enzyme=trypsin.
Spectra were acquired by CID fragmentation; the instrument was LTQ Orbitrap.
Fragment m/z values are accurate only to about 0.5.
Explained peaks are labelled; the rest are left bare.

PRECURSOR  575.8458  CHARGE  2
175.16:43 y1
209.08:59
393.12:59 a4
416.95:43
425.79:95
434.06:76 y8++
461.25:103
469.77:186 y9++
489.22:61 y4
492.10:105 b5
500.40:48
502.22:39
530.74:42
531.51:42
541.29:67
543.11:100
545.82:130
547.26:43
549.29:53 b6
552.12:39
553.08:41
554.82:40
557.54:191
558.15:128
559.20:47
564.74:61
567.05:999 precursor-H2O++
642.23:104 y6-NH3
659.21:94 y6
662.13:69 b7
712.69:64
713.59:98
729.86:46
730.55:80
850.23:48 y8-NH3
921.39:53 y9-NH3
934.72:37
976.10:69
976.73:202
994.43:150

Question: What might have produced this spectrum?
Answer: VIAHAGIASRR
Confidence: 99%
Not ruled out: nothing close

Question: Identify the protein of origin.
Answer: Pseudouridine synthase (C8U37_10762, A0A2T5ILJ4), residues 7 to 17.

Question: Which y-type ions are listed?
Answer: y1, y4, y6, y8 and y9.